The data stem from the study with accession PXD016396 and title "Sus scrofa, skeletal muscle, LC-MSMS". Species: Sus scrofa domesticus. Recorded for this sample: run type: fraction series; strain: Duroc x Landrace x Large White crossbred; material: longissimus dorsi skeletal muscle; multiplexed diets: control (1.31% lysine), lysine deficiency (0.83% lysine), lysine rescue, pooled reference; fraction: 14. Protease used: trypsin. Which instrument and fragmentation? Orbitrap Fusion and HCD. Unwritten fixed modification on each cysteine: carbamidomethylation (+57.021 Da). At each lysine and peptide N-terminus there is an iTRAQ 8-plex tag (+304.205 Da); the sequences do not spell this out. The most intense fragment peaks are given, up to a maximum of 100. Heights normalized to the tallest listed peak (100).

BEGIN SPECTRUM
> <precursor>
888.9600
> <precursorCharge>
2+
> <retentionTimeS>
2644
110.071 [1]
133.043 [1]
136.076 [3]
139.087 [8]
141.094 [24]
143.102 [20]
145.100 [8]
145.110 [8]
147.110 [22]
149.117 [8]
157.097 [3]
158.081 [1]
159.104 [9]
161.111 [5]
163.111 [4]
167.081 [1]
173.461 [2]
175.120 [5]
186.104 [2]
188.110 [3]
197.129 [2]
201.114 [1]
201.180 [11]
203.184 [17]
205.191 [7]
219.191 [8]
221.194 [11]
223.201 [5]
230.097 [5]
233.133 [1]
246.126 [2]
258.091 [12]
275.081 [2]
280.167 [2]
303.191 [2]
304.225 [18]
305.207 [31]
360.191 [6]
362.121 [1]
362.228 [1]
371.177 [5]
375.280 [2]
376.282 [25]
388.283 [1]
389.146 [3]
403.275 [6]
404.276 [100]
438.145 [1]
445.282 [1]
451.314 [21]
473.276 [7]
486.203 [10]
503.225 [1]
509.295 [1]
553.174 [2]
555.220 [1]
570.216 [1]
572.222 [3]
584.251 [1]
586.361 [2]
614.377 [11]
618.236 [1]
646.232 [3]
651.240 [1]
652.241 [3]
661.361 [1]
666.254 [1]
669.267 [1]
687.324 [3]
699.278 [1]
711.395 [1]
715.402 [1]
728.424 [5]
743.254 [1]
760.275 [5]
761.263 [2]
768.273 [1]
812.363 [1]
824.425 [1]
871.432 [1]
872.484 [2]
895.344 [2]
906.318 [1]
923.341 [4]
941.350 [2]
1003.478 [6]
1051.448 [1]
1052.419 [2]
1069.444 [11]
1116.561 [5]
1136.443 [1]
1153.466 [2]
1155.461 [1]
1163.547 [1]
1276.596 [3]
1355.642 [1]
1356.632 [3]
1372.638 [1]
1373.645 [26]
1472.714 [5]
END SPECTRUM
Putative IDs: {"VPCLDCNYK": "99%"}
Modified residues: only the fixed ones
Formula: C63[13C]14H125N19[15N]2O22S2
Monoisotopic mass: 1775.9160 Da
Bonds covered: 7 of 8
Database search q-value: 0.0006
Fragment matches:
y1: 451.314
y2: 614.377
y3: 728.424
y5: 1003.478
y6: 1116.561
y7: 1276.596
y8: 1373.645
y8 2+: 687.324
b1: 404.276
b3: 661.361
b7: 1163.547
y3-NH3: 711.395
y4-NH3: 871.432
y8-H2O: 1355.642
y8-NH3: 1356.632
a1: 376.282
internal CLD: 389.146
internal CNY: 438.145
internal PCLD: 486.203
internal PCLDC: 646.232
internal PCLDCN: 760.275
C(cam) immonium: 133.043
Y immonium: 136.076